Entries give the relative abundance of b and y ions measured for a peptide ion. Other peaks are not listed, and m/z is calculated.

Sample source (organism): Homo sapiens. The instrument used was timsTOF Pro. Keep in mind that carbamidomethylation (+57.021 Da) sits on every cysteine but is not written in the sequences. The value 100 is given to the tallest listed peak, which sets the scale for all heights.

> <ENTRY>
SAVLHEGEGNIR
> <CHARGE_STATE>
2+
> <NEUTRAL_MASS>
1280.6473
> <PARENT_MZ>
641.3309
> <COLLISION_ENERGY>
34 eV
ProductMz,height,Ion
371.229,33,b4
459.267,59,y4
508.288,80,b5
588.310,100,y5
637.330,36,b6
645.331,18,y6
774.374,91,y7
911.433,33,y8
1123.585,85,y10

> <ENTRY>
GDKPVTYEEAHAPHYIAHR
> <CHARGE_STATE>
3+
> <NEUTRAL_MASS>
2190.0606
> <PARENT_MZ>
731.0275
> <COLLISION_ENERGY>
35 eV
ProductMz,height,Ion
383.215,58,y3
398.203,48,b4
447.241,67,y7^2
482.759,78,y8^2
497.272,43,b5
614.286,100,b11^2
649.804,27,b12^2
651.329,49,y11^2
659.362,11,y5
698.331,88,b13^2
715.850,65,y12^2
761.383,64,b7
797.381,71,y13^2
847.905,52,y14^2
848.392,55,b15^2
893.474,87,y7
945.966,60,y16^2
964.511,69,y8
1101.570,54,y9
1172.607,27,y10
1301.650,27,y11

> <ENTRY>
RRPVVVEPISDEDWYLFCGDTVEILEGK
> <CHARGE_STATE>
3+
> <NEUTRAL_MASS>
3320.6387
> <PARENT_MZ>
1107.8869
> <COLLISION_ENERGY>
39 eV
ProductMz,height,Ion
418.759,100,b7^2
446.261,35,y4
559.345,22,y5
624.857,52,b11^2
684.329,61,y12^2
746.891,38,b13^2
787.456,20,y7
1131.554,87,b18^2
1217.578,25,b20^2
1438.700,46,b24^2

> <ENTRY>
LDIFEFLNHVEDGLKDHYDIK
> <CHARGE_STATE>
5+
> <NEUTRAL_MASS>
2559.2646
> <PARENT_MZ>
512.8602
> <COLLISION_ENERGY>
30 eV
ProductMz,height,Ion
260.197,79,y2
338.177,69,y5^2
395.690,93,y6^2
459.738,97,y7^2
516.280,83,y8^2
538.287,45,y4
544.790,41,y9^2
666.825,87,y11^2
675.346,100,y5
716.359,40,y12^2
765.382,80,b6
784.889,71,y13^2
790.373,85,y6
841.910,61,y14^2
971.987,95,y16^2
1088.573,28,y9

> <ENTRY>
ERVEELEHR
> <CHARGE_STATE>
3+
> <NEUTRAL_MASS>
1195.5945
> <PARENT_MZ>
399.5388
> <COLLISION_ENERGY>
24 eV
ProductMz,height,Ion
286.151,66,b2
312.178,85,y2
385.219,73,b3
441.220,88,y3
456.233,49,y7^2
514.262,74,b4
554.305,75,y4
643.305,100,b5
683.347,74,y5
885.431,14,b7

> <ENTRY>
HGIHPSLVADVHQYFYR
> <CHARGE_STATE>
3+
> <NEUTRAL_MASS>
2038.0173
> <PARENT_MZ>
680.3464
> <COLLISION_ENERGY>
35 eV
ProductMz,height,Ion
445.231,64,b4
485.251,44,y3
506.754,53,y7^2
514.270,27,b10^2
648.314,100,y4
776.373,24,y5
841.468,74,b8
951.487,47,y16^2
1027.532,39,b10

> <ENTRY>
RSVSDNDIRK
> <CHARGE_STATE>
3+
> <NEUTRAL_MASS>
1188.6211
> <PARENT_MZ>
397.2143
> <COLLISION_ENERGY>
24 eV
ProductMz,height,Ion
244.140,83,b2
266.166,61,y4^2
303.214,82,y2
343.209,25,b3
387.672,11,b7^2
416.298,47,y3
424.217,61,y7^2
430.241,51,b4
444.215,38,b8^2
517.267,60,y9^2
531.325,21,y4
545.268,100,b5
645.368,19,y5
659.311,22,b6
774.338,53,b7
847.427,45,y7

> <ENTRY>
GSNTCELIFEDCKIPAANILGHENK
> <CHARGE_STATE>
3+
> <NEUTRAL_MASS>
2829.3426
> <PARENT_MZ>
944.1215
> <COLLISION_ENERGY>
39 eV
ProductMz,height,Ion
259.104,42,b3
360.151,77,b4
520.182,62,b5
527.257,49,y4
582.312,100,y11^2
584.279,39,y5
638.854,46,y12^2
649.225,74,b6
697.363,11,y6
762.309,24,b7
782.917,73,y14^2
834.374,52,b14^2
840.430,59,y15^2
875.393,12,b8
904.952,11,y16^2
918.419,43,b16^2
978.486,11,y17^2
995.527,44,y9
1010.959,21,b18^2
1035.028,52,y18^2
1066.564,40,y10
1091.570,56,y19^2
1156.091,28,y20^2
1163.617,28,y11
1236.107,45,y21^2
1286.630,23,y22^2

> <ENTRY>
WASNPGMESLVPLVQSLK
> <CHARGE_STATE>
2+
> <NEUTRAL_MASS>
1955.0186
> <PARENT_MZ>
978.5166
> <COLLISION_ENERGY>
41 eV
ProductMz,height,Ion
258.124,62,b2
260.197,16,y2
345.156,32,b3
347.229,40,y3
459.199,46,b4
475.287,68,y4
556.251,41,b5
574.356,15,y5
613.273,20,b6
744.313,17,b7
784.493,100,y7
873.356,16,b8
883.561,38,y8
960.388,8,b9
996.645,32,y9
1073.472,23,b10
1083.677,35,y10
1172.541,27,b11
1212.720,33,y11
1343.760,7,y12
1497.834,29,y14

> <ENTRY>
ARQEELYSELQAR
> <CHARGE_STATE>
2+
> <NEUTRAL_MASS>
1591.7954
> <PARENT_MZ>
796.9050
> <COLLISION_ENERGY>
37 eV
ProductMz,height,Ion
228.146,41,b2
246.156,51,y2
356.204,69,b3
485.247,61,b4
487.299,46,y4
614.289,37,b5
616.341,77,y5
703.373,100,y6
727.373,49,b6
866.437,68,y7
890.437,61,b7
977.469,35,b8
979.521,14,y8
1106.511,66,b9
1108.563,65,y9
1237.606,35,y10
1347.654,14,b11
1365.664,31,y11
1418.691,73,b12